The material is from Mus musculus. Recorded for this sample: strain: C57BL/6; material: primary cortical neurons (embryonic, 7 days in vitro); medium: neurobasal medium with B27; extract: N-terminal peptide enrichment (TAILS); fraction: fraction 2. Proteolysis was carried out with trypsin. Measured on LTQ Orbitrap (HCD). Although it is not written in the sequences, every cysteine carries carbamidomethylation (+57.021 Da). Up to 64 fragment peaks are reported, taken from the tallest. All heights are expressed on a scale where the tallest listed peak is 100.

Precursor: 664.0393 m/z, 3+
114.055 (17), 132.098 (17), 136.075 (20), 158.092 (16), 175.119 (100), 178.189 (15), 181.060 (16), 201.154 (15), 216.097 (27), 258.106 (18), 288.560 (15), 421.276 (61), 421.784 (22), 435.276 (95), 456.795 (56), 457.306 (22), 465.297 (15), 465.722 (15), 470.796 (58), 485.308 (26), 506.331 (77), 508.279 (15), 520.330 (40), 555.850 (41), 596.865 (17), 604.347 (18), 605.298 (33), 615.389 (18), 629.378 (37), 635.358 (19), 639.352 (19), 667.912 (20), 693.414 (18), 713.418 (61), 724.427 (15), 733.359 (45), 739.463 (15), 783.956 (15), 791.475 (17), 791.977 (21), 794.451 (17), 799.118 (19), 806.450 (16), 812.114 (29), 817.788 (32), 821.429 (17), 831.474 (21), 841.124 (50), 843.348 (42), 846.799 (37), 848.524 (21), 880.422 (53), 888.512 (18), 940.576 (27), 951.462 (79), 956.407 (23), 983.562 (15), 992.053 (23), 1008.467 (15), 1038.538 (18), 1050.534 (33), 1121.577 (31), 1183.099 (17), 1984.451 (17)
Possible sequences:
- SQLK[+28.0313]IDK[+28.0313]AVAFQNSQTR (prob. 90%)
PTMs: dimethylation on K4 and dimethylation on K7 | Theoretical neutral mass: 1989.1007 Da | Intensity explained: 46% | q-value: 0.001 | Species: Mus musculus | Order not shown by the fragments: S1-Q2, I5-D6, N13-T16
Fragment matches:
114.055 17 ?
132.098 17 ?
136.075 20 ?
158.092 16 y1-NH3+
175.119 100 y1+
178.189 15 ?
181.060 16 ?
201.154 15 ?
216.097 27 b2+
258.106 18 ?
288.560 15 ?
421.276 61 ?
421.784 22 ?
435.276 95 b7++
456.795 56 ?
457.306 22 ?
465.297 15 ?
465.722 15 ?
470.796 58 b8++
485.308 26 b4+
506.331 77 ?
508.279 15 ?
520.330 40 b9++
555.850 41 b10++
596.865 17 ?
604.347 18 ?
605.298 33 y5+
615.389 18 ?
629.378 37 b11++
635.358 19 ?
639.352 19 y11++
667.912 20 ?
693.414 18 b12++
713.418 61 b6+
724.427 15 ?
733.359 45 y6+
739.463 15 ?
783.956 15 ?
791.475 17 ?
791.977 21 ?
794.451 17 ?
799.118 19 ?
806.450 16 ?
812.114 29 ?
817.788 32 ?
821.429 17 ?
831.474 21 y14++
841.124 50 ?
843.348 42 ?
846.799 37 ?
848.524 21 ?
880.422 53 y7+
888.512 18 ?
940.576 27 b8+
951.462 79 y8+
956.407 23 ?
983.562 15 ?
992.053 23 ?
1008.467 15 ?
1038.538 18 ?
1050.534 33 y9+
1121.577 31 y10+
1183.099 17 ?
1984.451 17 ?